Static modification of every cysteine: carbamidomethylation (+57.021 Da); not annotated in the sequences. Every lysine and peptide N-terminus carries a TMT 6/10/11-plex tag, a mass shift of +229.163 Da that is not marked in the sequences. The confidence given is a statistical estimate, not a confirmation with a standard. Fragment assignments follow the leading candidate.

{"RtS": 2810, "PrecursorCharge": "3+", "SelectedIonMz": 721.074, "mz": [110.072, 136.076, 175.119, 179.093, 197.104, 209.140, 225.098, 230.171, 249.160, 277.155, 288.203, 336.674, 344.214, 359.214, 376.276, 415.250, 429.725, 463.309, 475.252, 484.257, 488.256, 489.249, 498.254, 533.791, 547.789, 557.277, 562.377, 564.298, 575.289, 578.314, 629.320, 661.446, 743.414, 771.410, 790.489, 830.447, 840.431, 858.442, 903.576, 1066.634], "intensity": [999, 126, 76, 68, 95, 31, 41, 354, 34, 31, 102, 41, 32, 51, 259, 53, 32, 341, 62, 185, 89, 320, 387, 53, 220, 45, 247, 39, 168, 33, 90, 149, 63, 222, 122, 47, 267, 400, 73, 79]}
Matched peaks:
110.072,H immonium
136.076,Y immonium
197.104,internal SH-CO
225.098,internal SH
230.171,whole tag
249.160,internal YL-CO
277.155,internal YL
359.214,b1
376.276,y1
463.309,y2
488.256,b2
489.249,b7-H2O 2+
498.254,b7 2+
547.789,b8 2+
557.277,b3-H2O
562.377,y3
575.289,b3
629.320,b9 2+
661.446,y4
743.414,a5
771.410,b5
790.489,y5
830.447,a6
840.431,b6-H2O
858.442,b6
903.576,y6
1066.634,y7
Assignment: EESPVSHVYLEVVSK as its M+1 isotope (0.99)
Modified residues: only the fixed ones
Formula: C92[13C]8H160N20[15N]2O30
Calculated mass: 2159.1880 Da
Bond coverage: 13 of 14
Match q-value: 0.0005
Neutral mass: 2160.200 Da (M+1 peak)

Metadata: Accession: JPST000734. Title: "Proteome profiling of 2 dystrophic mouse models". Species: Mus musculus. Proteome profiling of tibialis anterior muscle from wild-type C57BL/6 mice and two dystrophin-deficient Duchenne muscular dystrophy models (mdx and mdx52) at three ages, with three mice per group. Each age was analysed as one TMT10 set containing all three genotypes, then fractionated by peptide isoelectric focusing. Conditions of this sample: strain: C57BL/6 background; material: tibialis anterior muscle; health: mixed: healthy and Duchenne muscular dystrophy models; time: 80 weeks of age; multiplexed genotypes: wild type, mdx, mdx52 (3 mice each); fraction: IEF fraction 59. Digest: trypsin. The instrument was Q Exactive, and the fragmentation method was HCD.